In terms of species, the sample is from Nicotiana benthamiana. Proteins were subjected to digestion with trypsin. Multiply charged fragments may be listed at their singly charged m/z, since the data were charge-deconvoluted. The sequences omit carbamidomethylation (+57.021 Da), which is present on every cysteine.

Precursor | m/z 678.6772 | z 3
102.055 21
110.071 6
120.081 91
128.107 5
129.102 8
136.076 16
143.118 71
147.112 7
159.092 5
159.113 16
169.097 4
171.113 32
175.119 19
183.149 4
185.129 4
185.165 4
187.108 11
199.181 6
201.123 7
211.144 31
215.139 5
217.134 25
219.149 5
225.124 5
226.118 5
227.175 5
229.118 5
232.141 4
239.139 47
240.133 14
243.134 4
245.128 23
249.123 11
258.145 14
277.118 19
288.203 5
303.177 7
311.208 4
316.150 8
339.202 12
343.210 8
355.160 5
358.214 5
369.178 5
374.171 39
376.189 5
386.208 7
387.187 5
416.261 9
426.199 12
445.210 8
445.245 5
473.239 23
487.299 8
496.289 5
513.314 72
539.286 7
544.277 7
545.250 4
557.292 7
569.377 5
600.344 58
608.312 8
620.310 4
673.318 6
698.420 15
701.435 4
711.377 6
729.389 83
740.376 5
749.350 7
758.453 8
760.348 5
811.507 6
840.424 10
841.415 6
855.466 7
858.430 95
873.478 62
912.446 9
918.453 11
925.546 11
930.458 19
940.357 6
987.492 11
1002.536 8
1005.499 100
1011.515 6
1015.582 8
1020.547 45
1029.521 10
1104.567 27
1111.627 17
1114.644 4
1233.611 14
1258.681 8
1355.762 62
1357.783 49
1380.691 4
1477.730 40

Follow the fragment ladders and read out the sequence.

The neutral mass is 2033.010 Da for the 3+ precursor at m/z 678.6772.

y series, read from the C-terminus, beginning at water plus a proton (19.018):
y1 175.119: +156.101 = R
y2 288.203: +113.084 = L/I
y3 416.261: +128.058 = Q
y4 513.314: +97.053 = P
y5 600.344: +87.030 = S
y6 729.389: +129.045 = E
y7 858.430: +129.041 = E
y8 1005.499: +147.069 = F
y9 1104.567: +99.068 = V
y10 1233.611: +129.044 = E
y11 1380.691: +147.080 = F
y12 1477.730: +97.039 = P
MH+ exceeds the last y ion by 556.29, corresponding to a gap, not read here

We read the b series from the N-terminus, starting from a proton (1.007):
b2 171.113: +170.106 = a gap that fits A + V, or G + L/I (order open)
b3 258.145: +87.032 = S
b ion 557.292: +299.147 = a gap that fits L/I + W (order open)
b ion 930.458: +373.166 = a gap, not read here
b ion 1029.521: +99.063 = V

The steps fix {170.106}S{299.147}PFEVFEESPQLR, where a mass stands for residues that they leave open. L = Leu or Ile.

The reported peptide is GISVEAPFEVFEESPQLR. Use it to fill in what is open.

- GI: calculated 170.106, observed 170.106
- VEA: calculated 299.148, observed 299.147
Its calculated mass is 2033.011 Da, and the precursor gives 2033.010.

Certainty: near certain
Peak labels:
imm E	102.06
imm F	120.08
a2	143.12
internal-SV-28	159.11
internal-AP	169.10
b2	171.11
y1	175.12
internal-SV	187.11
internal-IS	201.12
internal-PF-28	217.13
internal-PQ	226.12
internal-VE	229.12
b3-18	240.13
internal-PF	245.13
internal-FE-28	249.12
b3	258.15
internal-FE	277.12
y2	288.20
internal-SVE	316.15
b4-18	339.20
internal-PFE	374.17
internal-FEV	376.19
internal-SVEA	387.19
y3	416.26
internal-EAPF	445.21
internal-PFEV	473.24
y4-17	496.29
y4	513.31
b6-18	539.29
y9-17^2	544.28
b6	557.29
y5	600.34
internal-PFEVF	620.31
y6-18	711.38
y6	729.39
internal-PFEVFE	749.35
y7-18	840.42
y7	858.43
b9-18	912.45
b9	930.46
y8-18	987.49
y8	1005.50
b10-18	1011.52
b10	1029.52
y9	1104.57
y10	1233.61
y11	1380.69
y12	1477.73